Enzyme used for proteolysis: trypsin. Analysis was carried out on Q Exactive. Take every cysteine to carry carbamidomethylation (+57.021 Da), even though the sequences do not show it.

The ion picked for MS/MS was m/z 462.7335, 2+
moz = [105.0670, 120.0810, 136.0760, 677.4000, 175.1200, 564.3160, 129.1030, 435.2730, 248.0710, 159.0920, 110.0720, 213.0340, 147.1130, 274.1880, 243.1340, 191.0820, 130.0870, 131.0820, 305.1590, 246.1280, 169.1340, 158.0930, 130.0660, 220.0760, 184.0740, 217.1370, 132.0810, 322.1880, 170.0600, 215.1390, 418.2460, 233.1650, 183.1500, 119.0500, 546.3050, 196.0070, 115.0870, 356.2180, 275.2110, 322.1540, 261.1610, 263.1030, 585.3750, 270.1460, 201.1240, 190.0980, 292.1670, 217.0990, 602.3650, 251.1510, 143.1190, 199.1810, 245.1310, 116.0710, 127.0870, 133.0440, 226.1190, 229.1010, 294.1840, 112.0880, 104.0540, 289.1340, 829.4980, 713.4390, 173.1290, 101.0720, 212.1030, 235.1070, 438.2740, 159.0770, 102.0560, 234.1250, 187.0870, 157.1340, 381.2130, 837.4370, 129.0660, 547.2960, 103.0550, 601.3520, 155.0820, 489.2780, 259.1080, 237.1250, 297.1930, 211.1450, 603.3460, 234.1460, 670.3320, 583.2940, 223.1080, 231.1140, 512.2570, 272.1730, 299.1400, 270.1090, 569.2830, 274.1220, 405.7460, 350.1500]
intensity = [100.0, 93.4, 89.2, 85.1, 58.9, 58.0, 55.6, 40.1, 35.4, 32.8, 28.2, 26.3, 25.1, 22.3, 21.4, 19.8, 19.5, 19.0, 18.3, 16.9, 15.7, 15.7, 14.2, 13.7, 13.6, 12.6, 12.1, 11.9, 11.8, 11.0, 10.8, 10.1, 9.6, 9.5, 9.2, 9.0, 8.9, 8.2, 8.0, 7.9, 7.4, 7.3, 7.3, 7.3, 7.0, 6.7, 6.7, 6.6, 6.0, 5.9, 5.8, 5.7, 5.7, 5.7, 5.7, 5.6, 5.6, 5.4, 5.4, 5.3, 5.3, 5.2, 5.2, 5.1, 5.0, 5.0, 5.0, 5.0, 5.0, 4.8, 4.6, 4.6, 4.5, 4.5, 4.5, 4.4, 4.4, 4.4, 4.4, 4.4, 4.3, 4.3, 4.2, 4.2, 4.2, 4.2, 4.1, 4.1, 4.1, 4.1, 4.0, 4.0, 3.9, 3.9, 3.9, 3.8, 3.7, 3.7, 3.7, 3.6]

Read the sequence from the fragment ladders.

The precursor's neutral mass is 923.452 Da, given m/z 462.7335 and charge 2+.

y series, reading in from the C-terminus, initial value water plus a proton (19.018):
y1 175.1200: +156.1022 = R
y2 322.1880: +147.0680 = F
y3 435.2730: +113.0850 = L/I
y4 564.3160: +129.0430 = E
y5 677.4000: +113.0840 = L/I
y6 837.4370: +160.0370 = C(+57.02)
From: last y ion; to: whole peptide (MH+); difference: 87.02 = S

The peptide assignment is SCLELFR, for which the calculated mass is 923.453 Da. The masses do not tell L from I, so that choice is not read from the ladders.

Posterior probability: 99%
Interpreted peaks: 102.0560 [immonium E] | 112.0880 [immonium R-NH3] | 120.0810 [immonium F] | 133.0440 [immonium C(cam)] | 158.0930 [y1-NH3] | 175.1200 [y1] | 220.0760 [a2] | 248.0710 [b2] | 305.1590 [y2-NH3] | 322.1880 [y2] | 356.2180 [internal LEL] | 418.2460 [y3-NH3] | 435.2730 [y3] | 546.3050 [y4-H2O] | 564.3160 [y4] | 677.4000 [y5] | 837.4370 [y6]